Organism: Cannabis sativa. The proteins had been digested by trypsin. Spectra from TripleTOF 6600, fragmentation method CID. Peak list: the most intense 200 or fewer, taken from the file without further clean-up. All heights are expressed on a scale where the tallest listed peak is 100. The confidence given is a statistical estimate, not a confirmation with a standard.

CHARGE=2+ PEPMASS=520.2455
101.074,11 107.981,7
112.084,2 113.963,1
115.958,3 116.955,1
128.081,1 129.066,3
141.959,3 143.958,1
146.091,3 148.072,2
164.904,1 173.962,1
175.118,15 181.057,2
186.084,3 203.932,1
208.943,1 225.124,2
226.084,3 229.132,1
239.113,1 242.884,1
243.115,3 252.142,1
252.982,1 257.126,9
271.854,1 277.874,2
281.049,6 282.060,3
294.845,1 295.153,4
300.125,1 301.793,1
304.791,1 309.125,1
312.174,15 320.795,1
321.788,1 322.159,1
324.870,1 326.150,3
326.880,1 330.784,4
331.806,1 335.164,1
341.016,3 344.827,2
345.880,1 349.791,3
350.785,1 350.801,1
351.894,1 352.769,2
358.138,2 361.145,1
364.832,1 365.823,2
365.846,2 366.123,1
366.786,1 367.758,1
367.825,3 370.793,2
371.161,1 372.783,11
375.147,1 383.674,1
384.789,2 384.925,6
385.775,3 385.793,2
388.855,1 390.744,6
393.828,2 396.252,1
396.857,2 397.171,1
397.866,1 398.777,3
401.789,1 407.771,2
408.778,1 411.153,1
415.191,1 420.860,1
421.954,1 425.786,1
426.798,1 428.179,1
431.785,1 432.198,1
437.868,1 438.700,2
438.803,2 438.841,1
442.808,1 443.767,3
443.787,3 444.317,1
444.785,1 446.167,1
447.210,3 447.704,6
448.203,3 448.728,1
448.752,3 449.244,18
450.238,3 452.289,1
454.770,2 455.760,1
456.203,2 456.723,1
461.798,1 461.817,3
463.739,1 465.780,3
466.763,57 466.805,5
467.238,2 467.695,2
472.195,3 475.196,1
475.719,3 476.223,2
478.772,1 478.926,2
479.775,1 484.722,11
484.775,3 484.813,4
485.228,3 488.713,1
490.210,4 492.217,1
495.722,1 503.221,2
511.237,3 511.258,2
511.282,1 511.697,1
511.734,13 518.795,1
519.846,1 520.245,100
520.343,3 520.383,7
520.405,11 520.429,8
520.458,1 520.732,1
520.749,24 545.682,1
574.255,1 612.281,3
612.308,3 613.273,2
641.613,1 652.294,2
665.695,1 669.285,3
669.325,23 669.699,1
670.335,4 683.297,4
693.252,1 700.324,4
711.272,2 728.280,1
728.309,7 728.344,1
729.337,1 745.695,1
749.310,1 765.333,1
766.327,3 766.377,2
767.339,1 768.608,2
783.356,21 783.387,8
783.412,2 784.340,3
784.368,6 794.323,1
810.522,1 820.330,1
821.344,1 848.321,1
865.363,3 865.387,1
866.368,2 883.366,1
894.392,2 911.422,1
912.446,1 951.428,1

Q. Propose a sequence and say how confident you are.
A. AGQNGYHHR - near certain

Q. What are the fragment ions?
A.
mz,ion
129.066,b2
175.118,y1
229.132,a3
239.113,b3-H2O
257.126,b3
295.153,y2-NH3
312.174,y2
335.164,y5++
371.161,b4
383.674,y6-NH3++
447.704,y7-NH3++
448.203,y7-NH3++ isotope
449.244,y3
472.195,int NGYH
484.722,y8++
485.228,y8++ isotope
511.237,prec-H2O++
511.734,prec-NH3++
520.245,prec++
612.308,y4
652.294,y5-NH3
669.325,y5
711.272,b7-NH3
728.309,b7
766.327,y6-NH3
783.356,y6
865.363,b8
866.368,b8 isotope
894.392,y7-NH3
911.422,y7
951.428,y8-NH3